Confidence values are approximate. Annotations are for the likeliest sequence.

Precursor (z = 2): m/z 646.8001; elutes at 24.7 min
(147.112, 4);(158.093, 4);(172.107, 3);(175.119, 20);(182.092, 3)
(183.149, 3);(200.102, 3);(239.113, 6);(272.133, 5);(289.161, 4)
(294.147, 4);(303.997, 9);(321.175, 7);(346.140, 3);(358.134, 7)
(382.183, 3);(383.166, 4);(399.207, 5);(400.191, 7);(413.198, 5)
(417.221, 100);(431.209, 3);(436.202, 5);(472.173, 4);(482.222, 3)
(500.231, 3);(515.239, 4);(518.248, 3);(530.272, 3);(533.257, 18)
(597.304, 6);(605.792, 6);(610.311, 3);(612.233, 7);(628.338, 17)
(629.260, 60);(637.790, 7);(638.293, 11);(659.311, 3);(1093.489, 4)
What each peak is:
y1 147.112
y2 294.147
y3 431.209
y4 530.272
y5 659.311
y9 1093.489
b2 200.102
b9^2+ 500.231
b2-H2O 182.092
b3-NH3 346.140
a2 172.107
precursor-H2O^2+ 637.790
precursor-NH3^2+ 638.293
Candidates:
#1 QAYGDVEVHM[Oxidation]K (90%)
PTMs: oxidation on M10; Formula: C55H85N15O19S; Theoretical neutral mass: 1291.5867 Da; Error: -0.8 ppm; Matched intensity: 14%; Backbone bonds with an ion: 6 of 10; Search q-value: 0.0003

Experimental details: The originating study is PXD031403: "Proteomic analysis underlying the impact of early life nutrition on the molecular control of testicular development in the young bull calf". The sample was sourced from Bos taurus. Enzyme used for proteolysis: trypsin. Mass spectrometer Q Exactive, fragmentation HCD.